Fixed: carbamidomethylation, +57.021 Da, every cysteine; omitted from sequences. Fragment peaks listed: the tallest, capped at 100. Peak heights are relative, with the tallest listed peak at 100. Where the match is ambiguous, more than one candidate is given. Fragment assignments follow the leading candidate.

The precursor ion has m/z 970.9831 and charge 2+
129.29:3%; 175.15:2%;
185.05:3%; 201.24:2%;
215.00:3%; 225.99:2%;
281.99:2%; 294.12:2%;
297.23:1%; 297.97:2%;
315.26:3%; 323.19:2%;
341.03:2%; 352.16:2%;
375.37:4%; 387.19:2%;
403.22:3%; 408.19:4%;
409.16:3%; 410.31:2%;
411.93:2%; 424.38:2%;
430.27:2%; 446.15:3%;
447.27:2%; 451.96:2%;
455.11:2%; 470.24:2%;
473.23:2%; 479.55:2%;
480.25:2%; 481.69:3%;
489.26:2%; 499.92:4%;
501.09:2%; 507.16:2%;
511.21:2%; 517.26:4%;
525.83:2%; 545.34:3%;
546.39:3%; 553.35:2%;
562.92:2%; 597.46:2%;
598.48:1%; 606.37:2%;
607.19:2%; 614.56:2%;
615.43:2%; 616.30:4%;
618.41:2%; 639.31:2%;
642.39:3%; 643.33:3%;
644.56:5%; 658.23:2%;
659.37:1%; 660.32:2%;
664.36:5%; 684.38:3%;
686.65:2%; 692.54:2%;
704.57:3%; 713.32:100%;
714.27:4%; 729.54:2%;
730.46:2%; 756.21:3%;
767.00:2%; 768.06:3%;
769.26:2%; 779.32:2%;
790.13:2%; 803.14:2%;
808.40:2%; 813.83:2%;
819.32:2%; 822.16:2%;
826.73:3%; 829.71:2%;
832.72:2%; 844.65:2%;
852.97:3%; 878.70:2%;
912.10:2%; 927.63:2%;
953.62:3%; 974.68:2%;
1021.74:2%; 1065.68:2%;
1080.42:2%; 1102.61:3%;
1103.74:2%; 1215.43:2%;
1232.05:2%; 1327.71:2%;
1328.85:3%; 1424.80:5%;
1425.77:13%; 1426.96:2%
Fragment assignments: 446.15 is y4, 545.34 is y5 +V, 616.30 is y6 +A, 729.54 is y7 +L, 1102.61 is y10 +EED, 664.36 is y12++ +PQ, 1424.80 is y13 +P, 713.32 is y13++, 403.22 is b4, 517.26 is b5 +N, 185.05 is b2-H2O, 489.26 is a5, 1103.74 is y10 isotope
Candidates, best first:
1. TTAENPPQEEDLAVATVR (prob. 0.99)
Modified residues: none | Theoretical neutral mass: 1939.9487 Da | Explained intensity: 40%

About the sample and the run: Source organism: Methylorubrum extorquens PA1. Sample details: strain: PA1; material: bacterial cells. Enzyme used for proteolysis: trypsin. Fragmentation: HCD; instrument: Orbitrap Fusion. Fragments were measured at unit resolution, so match them within 0.5 m/z.